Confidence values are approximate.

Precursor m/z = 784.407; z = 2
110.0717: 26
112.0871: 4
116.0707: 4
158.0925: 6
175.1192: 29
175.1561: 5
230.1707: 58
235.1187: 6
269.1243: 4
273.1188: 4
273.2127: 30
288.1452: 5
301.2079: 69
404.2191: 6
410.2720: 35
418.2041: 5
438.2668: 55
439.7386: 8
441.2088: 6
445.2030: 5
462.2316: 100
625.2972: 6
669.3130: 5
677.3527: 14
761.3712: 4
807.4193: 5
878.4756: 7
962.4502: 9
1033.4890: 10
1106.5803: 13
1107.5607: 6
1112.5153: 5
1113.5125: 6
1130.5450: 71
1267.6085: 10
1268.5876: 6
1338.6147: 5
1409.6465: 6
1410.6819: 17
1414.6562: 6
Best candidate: [+229.1629]-AHPASNAIDGTER 99%
Elemental formula: C62[13C]4H107N20[15N]O23
Theoretical neutral mass: 1566.7953 Da
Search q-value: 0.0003
Taxon: Homo sapiens
Precursor neutral mass: 1566.799 Da
Fragment matches: imm H = 110.07, imm R-NH3 = 112.09, y1-NH3+ = 158.09, y1+ = 175.12, whole tag = 230.17, internal-HP = 235.12, internal-ASN = 273.12, a1+ = 273.21, b1+ = 301.21, b6++ = 404.22, a2+ = 410.27, b2+ = 438.27, b7++ = 439.74, internal-PASNA = 441.21, y4-NH3+ = 445.20, y4+ = 462.23, y12-H2O++ = 625.30, b7+ = 878.48, y9+ = 962.45, y10+ = 1033.49, b9+ = 1106.58, y11-NH3+ = 1113.51, y11+ = 1130.55, y12+ = 1267.61

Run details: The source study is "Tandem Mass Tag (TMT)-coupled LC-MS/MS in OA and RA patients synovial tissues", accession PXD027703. The sample derives from Homo sapiens. Conditions of this sample: run type: fraction series; material: synovial tissue; mixed groups: rheumatoid arthritis pools and osteoarthritis pools; extract: high pH reversed-phase peptide fraction. Proteins were proteolysed with trypsin. MS2 spectra: HCD, acquired on Q Exactive.